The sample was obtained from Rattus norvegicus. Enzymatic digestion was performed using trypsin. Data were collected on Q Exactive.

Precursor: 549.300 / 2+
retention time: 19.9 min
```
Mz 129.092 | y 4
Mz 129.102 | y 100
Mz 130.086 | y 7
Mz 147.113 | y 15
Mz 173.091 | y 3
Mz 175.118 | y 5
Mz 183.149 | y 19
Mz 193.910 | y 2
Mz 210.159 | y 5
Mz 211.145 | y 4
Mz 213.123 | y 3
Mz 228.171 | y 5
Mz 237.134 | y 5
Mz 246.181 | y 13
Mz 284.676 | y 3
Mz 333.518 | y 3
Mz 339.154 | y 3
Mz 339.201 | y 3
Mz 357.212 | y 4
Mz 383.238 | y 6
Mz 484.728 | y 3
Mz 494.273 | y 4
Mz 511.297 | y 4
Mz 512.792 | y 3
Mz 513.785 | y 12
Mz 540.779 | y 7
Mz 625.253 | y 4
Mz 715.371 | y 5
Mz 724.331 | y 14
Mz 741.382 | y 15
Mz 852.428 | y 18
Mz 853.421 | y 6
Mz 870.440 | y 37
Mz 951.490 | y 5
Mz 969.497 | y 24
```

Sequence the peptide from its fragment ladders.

The 2+ precursor at m/z 549.300 corresponds to a neutral mass of 1096.585 Da.

y ladder from the C-terminus, baseline water + proton = 19.018:
y1 147.113: +128.095 = K
y2 246.181: +99.068 = V
y3 383.238: +137.057 = H
y4 511.297: +128.059 = Q
y6 741.382: +230.085 = a gap that fits E + T (order open)
y7 870.440: +129.058 = E
y8 969.497: +99.057 = V
Between the last y ion and the whole peptide (MH+): 128.10 = K

Start at 1.007 (a proton) and follow the b series from the N-terminus:
b2 228.171: +227.164 = a gap that fits K + V (order open)
b3 357.212: +129.041 = E
b ion 715.371: +358.159 = a stretch that the mass alone does not identify
b ion 852.428: +137.057 = H
b ion 951.490: +99.062 = V
Remaining mass between the last b ion and MH+ - H2O: 128.09 = K

Combined: KVE[230.085 Da]QHVK. These steps give only the mass of each gap.

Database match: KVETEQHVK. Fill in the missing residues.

230.085 Da is TE, whose residues add up to 230.090.
Peptide mass: 1096.588 Da (calculated).

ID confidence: 99%
Matched peaks: 129.102 is y1-H2O; 130.086 is y1-NH3; 147.113 is y1; 210.159 is b2-H2O; 211.145 is b2-NH3; 228.171 is b2; 237.134 is internal HV; 246.181 is y2; 339.201 is b3-H2O; 357.212 is b3; 383.238 is y3; 494.273 is y4-NH3; 511.297 is y4; 540.779 is precursor-NH3^2+; 715.371 is b6; 741.382 is y6; 852.428 is b7; 853.421 is y7-NH3; 870.440 is y7; 951.490 is b8; 969.497 is y8